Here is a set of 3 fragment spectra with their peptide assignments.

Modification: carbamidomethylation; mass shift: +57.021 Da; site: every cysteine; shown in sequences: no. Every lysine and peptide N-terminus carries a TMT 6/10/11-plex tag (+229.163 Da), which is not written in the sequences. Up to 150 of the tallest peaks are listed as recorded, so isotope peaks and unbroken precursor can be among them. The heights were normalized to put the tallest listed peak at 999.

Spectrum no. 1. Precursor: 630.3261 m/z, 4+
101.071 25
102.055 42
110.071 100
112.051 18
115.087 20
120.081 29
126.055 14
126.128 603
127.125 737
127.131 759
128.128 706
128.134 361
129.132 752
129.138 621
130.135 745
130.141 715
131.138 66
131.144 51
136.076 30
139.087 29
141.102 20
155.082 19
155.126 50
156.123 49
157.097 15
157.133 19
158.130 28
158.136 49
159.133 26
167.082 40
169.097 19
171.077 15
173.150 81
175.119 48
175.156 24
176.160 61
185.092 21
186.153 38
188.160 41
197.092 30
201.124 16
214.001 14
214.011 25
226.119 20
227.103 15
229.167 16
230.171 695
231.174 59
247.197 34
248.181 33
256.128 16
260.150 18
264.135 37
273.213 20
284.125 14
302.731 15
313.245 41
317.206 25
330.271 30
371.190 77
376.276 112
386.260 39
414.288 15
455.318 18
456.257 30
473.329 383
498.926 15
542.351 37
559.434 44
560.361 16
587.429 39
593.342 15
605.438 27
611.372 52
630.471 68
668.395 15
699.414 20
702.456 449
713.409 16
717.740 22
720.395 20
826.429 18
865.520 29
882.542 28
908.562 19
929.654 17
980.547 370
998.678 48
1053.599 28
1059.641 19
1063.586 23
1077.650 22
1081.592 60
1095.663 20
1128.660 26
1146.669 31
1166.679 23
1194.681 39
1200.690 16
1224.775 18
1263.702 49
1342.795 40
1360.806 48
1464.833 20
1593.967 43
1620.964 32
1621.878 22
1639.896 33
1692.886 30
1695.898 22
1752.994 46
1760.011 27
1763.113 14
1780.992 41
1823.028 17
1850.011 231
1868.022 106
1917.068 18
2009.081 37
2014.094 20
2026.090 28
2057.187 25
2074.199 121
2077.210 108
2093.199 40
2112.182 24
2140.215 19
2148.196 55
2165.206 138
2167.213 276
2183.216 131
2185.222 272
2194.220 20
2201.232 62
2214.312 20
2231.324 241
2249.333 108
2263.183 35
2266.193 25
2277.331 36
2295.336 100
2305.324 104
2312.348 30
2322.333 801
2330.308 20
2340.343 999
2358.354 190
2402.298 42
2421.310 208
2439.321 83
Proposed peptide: KDYDTLS[Phospho]KCS[Phospho]PK (confidence 95%)
Modified residues: phosphorylation on S7 and phosphorylation on S10
Protein: BAR/IMD domain-containing adapter protein 2-like 1 (BAIAP2L1, Q9UHR4)
Species: Homo sapiens
Measured neutral mass: 2517.275 Da
Order taken from the database: S7-S10
Peaks accounted for: tag reporter = 126.128; tag reporter = 127.125; tag reporter = 127.131; tag reporter = 128.128; tag reporter = 128.134; tag reporter = 129.132; tag reporter = 129.138; tag reporter = 130.135; tag reporter = 130.141; tag reporter = 131.138; tag reporter = 131.144; Imm-Y = 136.076; intact tag = 230.171; intact tag iso1 = 231.174; y(1) = 376.276; y(2)-H2O = 455.318; y(2) = 473.329; y(3)-H3PO4 = 542.351; a(1) = 559.434; b(1) = 587.429; b(2) = 702.456; b(3) = 865.520; b(4) = 980.547; a(5) = 1053.599; y(5)-H3PO4 = 1059.641; b(5)-H2O = 1063.586; b(5) = 1081.592; a(6) = 1166.679; b(6) = 1194.681; b(7)-H3PO4 = 1263.702; b(8)-H3PO4 = 1620.964; b(9)-H3PO4 = 1780.992

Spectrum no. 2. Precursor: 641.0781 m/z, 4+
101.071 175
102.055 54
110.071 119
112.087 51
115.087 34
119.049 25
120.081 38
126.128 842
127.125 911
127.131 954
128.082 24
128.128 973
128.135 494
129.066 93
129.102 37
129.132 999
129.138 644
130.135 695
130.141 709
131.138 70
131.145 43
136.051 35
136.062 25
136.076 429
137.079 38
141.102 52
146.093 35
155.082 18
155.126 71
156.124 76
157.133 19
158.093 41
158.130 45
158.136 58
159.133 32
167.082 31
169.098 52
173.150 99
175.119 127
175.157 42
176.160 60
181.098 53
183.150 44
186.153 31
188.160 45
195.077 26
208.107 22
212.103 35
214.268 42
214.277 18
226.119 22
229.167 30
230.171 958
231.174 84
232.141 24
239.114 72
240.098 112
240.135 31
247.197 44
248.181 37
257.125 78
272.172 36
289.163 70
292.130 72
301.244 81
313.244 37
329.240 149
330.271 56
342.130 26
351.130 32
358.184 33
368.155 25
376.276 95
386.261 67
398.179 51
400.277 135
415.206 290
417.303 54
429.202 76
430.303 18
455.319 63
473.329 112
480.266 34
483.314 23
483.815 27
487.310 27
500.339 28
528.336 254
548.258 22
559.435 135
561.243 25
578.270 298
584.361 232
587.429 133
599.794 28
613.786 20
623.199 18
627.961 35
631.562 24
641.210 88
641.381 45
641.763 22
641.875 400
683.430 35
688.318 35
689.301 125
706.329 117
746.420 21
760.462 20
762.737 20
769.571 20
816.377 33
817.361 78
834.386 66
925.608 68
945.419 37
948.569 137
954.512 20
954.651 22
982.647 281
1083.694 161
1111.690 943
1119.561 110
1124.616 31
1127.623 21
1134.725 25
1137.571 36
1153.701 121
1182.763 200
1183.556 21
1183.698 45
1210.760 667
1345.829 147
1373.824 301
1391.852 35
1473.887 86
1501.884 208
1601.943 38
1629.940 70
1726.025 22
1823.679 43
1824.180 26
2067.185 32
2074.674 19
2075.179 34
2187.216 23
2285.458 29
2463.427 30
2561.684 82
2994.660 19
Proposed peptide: VAQPKEVYQQQQYGS[Phospho]GGR (confidence 99%)
Modified residues: phosphorylation on S15
Protein: Heterogeneous nuclear ribonucleoprotein A/B (HNRNPAB, Q99729)
Species: Homo sapiens
Measured neutral mass: 2560.283 Da
Order taken from the database: P4-K5, Q11-S15
Peaks accounted for: Imm-Q = 101.071; Imm-E = 102.055; Imm-R-NH3 = 112.087; tag reporter = 126.128; tag reporter = 127.125; tag reporter = 127.131; tag reporter = 128.128; tag reporter = 128.135; tag reporter = 129.132; tag reporter = 129.138; tag reporter = 130.135; tag reporter = 130.141; tag reporter = 131.138; tag reporter = 131.145; Imm-Y = 136.076; Imm-Y iso1 = 137.079; y(1)-NH3 = 158.093; y(1) = 175.119; y(5)-H3PO4^2+ = 208.107; int QP = 226.119; intact tag = 230.171; intact tag iso1 = 231.174; y(2) = 232.141; int QQ = 257.125; y(3) = 289.163; int YQ = 292.130; a(1) = 301.244; b(1) = 329.240; y(4)-H3PO4 = 358.184; b(2) = 400.277; y(5)-H3PO4 = 415.206; int PK = 455.319; b(5)-NH3^2+ = 483.314; b(5)-NH3^2+ iso1 = 483.815; int KE = 487.310; a(3) = 500.339; b(3) = 528.336; y(6)-H3PO4 = 578.270; int PKE = 584.361; int PKEV = 683.430; y(7)-H3PO4 = 706.329; y(8)-H3PO4 = 834.386; a(5) = 954.651; b(5) = 982.647; a(6) = 1083.694; b(6) = 1111.690; a(7) = 1182.763; b(7) = 1210.760; a(8) = 1345.829; b(8) = 1373.824; a(9) = 1473.887; b(9) = 1501.884; a(10) = 1601.943; b(10) = 1629.940

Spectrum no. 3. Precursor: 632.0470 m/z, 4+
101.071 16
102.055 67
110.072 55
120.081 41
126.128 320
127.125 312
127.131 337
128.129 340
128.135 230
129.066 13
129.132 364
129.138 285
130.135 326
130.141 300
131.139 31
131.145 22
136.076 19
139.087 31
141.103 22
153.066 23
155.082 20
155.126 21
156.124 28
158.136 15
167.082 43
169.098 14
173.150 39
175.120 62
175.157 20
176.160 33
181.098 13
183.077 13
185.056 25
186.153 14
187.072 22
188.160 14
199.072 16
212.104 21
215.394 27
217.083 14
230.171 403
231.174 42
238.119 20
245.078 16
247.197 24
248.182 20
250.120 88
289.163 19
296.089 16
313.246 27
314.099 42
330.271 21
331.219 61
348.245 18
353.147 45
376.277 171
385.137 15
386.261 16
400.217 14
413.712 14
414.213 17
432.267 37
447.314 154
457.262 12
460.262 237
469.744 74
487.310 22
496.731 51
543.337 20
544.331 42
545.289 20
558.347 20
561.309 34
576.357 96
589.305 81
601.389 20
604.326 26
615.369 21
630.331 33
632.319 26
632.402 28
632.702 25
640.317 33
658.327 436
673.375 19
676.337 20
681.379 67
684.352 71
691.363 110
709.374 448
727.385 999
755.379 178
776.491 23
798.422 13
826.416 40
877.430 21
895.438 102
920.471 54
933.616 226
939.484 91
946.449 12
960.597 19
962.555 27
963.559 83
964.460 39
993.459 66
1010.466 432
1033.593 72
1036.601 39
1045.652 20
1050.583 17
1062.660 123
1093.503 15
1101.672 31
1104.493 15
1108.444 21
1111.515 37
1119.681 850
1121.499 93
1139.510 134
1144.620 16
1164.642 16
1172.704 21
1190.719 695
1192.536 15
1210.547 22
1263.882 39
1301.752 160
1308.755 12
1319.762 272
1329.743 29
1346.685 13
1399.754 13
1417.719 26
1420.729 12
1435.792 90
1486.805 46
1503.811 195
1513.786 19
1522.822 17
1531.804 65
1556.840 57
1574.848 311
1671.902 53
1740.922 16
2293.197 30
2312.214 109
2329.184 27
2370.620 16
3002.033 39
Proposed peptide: TEES[Phospho]PAS[Phospho]DEAGEKEAK (confidence 99%)
Modified residues: phosphorylation on S4 and phosphorylation on S7
Protein: Non-histone chromosomal protein HMG-14 (HMGN1, P05114)
Species: Homo sapiens
Measured neutral mass: 2524.159 Da
Order taken from the database: S4-D8
Peaks accounted for: int AG-CO = 101.071; Imm-E = 102.055; tag reporter = 126.128; tag reporter = 127.125; tag reporter = 127.131; tag reporter = 128.129; tag reporter = 128.135; int AG = 129.066; tag reporter = 129.132; tag reporter = 129.138; tag reporter = 130.135; tag reporter = 130.141; tag reporter = 131.139; tag reporter = 131.145; int PA-CO = 141.103; int PA = 169.098; int GE = 187.072; int DE-CO = 217.083; intact tag = 230.171; intact tag iso1 = 231.174; int DE = 245.078; b(1) = 331.219; y(1) = 376.277; a(2) = 432.267; y(2) = 447.314; b(2) = 460.262; int EK = 487.310; int GEK = 544.331; y(3)-H2O = 558.347; a(3) = 561.309; y(3) = 576.357; b(3) = 589.305; int AGEK = 615.369; b(4)-H3PO4 = 658.327; int GEKE = 673.375; b(5)-H3PO4 = 755.379; b(6)-H3PO4 = 826.416; y(4) = 933.616; y(5) = 1062.660; y(6)-H2O = 1101.672; b(8)-H3PO4 = 1108.444; y(6) = 1119.681; y(7)-H2O = 1172.704; y(7) = 1190.719; y(8)-H2O = 1301.752; y(8) = 1319.762; y(10)-H3PO4 = 1503.811; y(11)-H3PO4 = 1574.848; y(12)-H3PO4 = 1671.902

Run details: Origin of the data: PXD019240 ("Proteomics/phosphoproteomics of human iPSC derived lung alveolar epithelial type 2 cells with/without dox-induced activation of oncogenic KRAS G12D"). Sample source (organism): Homo sapiens. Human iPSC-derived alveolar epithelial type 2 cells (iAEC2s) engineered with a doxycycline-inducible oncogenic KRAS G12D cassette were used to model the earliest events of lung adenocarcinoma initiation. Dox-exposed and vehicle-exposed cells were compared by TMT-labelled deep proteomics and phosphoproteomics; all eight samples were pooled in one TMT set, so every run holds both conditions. Protease used: trypsin. The instrument was Q Exactive HF-X. The software merged each recognised isotope cluster into one peak at charge 1.